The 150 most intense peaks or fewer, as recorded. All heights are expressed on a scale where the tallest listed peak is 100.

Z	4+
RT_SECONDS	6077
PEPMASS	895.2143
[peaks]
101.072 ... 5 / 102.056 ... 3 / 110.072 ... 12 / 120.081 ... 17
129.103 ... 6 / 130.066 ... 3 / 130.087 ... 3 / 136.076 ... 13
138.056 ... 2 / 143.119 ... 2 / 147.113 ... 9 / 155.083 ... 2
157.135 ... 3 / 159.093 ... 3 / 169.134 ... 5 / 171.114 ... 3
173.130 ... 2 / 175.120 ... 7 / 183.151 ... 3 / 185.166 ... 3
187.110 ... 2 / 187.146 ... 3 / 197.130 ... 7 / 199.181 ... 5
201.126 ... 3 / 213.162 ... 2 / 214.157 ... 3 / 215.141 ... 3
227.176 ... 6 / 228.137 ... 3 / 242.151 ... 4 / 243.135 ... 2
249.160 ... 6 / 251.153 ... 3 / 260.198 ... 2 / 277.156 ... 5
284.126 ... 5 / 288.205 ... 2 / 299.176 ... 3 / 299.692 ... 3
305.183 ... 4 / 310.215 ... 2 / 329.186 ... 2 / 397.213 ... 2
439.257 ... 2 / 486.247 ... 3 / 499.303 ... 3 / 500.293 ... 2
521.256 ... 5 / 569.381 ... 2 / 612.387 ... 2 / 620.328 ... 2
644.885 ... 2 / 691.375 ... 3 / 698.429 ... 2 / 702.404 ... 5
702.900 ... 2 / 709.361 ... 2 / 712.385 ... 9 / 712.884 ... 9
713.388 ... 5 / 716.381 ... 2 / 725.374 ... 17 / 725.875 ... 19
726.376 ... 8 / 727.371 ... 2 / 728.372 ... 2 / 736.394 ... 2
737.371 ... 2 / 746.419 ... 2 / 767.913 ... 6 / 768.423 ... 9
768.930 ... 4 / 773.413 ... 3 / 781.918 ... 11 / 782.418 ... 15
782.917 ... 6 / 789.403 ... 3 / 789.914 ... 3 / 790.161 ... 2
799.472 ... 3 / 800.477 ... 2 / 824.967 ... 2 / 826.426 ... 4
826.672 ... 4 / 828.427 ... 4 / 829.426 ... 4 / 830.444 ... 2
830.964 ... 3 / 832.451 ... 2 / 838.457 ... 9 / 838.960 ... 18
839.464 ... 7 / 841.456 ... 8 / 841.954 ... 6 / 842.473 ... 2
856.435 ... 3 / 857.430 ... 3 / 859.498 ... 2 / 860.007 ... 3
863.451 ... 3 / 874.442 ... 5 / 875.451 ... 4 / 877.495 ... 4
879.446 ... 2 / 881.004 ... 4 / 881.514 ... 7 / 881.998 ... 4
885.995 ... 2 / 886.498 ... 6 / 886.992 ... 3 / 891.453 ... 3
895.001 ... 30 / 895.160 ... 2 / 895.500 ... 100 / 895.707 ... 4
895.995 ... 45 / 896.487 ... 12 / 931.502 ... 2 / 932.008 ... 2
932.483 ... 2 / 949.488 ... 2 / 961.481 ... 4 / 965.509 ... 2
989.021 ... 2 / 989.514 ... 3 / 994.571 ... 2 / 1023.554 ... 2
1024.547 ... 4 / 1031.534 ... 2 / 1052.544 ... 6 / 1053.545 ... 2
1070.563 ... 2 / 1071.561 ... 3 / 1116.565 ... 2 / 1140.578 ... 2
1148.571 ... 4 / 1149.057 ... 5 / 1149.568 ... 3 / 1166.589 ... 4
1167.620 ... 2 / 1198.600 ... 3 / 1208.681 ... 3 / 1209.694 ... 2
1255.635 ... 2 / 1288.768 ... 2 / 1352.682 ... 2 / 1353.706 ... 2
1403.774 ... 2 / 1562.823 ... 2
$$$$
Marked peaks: 175.120 y1 +R, 288.205 y2 +L, 499.303 y5 +GPG, 612.387 y6 +L, 877.495 y8 +HQ, 439.257 y8²⁺, 1288.768 y12, 644.885 y12²⁺, 1403.774 y13 +N[+0.9840], 702.404 y13²⁺, 830.964 y16²⁺ +GSL, 931.502 y18²⁺ +NS, 989.021 y19²⁺ +D, 1148.571 y22²⁺ +GDM[+15.9949], 1352.682 y26²⁺, 242.151 b2 +QL, 329.186 b3 +S, 874.442 b8, 1070.563 b10 +PV, 1116.565 y22-CH4SO²⁺, 709.361 b7-H2O, 856.435 b8-H2O, 1052.544 b10-H2O, 101.072 a1, 214.157 a2, 299.176 int. AQV, 310.215 int. PVL, 102.056 imm. E, 110.072 imm. H, 120.081 imm. F, 702.900 y13²⁺+i, 875.451 b8+i, 932.008 y18²⁺+i, 989.514 y19²⁺+i, 1053.545 b10-H2O+i
Likeliest peptide: QLSPTEAFPVLVGDM[+15.9949]DNSGSLN[+0.9840]AQVIHQLGPGLR - leaning, 70% / QLSPTEAFPVLVGDM[+15.9949]DNSGSLNAQ[+0.9840]VIHQLGPGLR - doubtful, 15%
These differ only in where the modification sits.
Protein match: Mitochondrial import receptor subunit TOM40 homolog (TOMM40, O96008)

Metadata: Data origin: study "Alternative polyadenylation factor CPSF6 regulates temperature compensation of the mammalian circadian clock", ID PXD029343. The sample was prepared from Homo sapiens. Experimental condition: strain: U-2 OS; material: cells. Protein cleavage by trypsin. Fragmentation: HCD; instrument: Q Exactive HF.